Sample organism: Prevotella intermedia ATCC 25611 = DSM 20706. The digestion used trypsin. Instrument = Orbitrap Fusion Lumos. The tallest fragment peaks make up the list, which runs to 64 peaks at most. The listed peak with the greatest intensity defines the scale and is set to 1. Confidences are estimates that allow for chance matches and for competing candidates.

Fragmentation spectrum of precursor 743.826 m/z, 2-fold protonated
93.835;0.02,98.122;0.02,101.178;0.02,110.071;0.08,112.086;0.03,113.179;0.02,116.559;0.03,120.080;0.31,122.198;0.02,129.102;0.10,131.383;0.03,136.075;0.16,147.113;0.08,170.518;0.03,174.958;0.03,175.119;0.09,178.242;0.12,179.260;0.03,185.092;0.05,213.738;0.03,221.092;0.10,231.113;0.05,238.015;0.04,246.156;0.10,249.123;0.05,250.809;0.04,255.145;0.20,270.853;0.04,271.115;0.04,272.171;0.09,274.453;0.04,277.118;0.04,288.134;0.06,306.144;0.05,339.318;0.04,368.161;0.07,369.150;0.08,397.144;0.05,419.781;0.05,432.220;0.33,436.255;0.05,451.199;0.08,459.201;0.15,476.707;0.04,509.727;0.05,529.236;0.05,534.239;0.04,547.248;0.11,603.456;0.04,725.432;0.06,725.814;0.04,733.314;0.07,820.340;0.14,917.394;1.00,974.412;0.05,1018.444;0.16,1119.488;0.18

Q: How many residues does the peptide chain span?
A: It has 14 residues.

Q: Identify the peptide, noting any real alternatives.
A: {"YGFTTPSGEN[Deamidated]GEAR": "confident, 99%"}

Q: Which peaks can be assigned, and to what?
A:
175.119  y1
246.156  y2
432.220  y4
547.248  y5
733.314  y7
820.340  y8
917.394  y9
459.201  y9^2
1018.444  y10
509.727  y10^2
1119.488  y11
221.092  b2
368.161  b3
529.236  y5-H2O
451.199  b4-H2O
185.092  PS internal
231.113  FT-H2O internal
249.123  FT internal
288.134  GFT-H2O internal
306.144  GFT internal
112.086  imm(R-NH3)
120.080  imm(F)
136.075  imm(Y)

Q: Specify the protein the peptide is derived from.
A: Alanine--tRNA ligase (alaS, A0AAD1BIR5), residues 289 to 302.

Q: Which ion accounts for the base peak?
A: The annotation at m/z 917.394 is y9, which stands for the last 9 residues (PSGENGEAR), charge 1+.

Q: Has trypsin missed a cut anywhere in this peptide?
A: The peptide contains none.